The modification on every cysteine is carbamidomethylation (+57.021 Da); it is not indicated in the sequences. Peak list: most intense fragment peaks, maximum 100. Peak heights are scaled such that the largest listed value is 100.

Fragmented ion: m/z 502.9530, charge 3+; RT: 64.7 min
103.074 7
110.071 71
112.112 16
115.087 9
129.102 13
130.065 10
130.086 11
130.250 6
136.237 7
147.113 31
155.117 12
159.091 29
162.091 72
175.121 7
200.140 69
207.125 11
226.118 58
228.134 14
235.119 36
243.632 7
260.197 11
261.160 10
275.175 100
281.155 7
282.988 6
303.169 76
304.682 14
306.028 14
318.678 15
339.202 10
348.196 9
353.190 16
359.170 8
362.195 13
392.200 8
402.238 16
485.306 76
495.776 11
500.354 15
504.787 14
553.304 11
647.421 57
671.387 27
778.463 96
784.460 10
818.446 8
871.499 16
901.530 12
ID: [Delta:H(2)C(2)]-LYVPHSLWPQIK, probability 85%
PTMs: an acetaldehyde adduct on the N-terminus
Calculated mass: 1505.8395 Da
Error: -1.5 ppm
Intensity explained: 60%
Cleavages seen: 9 of 11
From protein: Delta-1-pyrroline-5-carboxylate dehydrogenase, mitochondrial (ALDH4A1, P30038)
Measured neutral mass: 1505.837 Da
Stretches of unproven order: L1-Y2, P9-Q10
Assigned peaks:
y1: 147.113
y2: 260.197
y4: 485.306
y5: 671.387
y6: 784.460
y7: 871.499
y8++: 504.787
y9++: 553.304
b2: 303.169
b3: 402.238
b5++: 318.678
b6++: 362.195
y1-H2O: 129.102
y1-NH3: 130.086
y8-H2O++: 495.776
b6-H2O++: 353.190
b7-H2O: 818.446
a1: 112.112
a2: 275.175
int. PH-CO: 207.125
int. PQ: 226.118
int. PH: 235.119
int. PQI: 339.202
imm H: 110.071
imm W: 159.091

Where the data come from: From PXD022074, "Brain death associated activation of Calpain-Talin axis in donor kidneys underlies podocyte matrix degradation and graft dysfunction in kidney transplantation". Taxon: Homo sapiens. Sample details: run type: fraction series; material: kidney cortex biopsy, pooled; fraction: gel slice 12. Digestion was done with trypsin. Mass spectrometer: Q Exactive HF.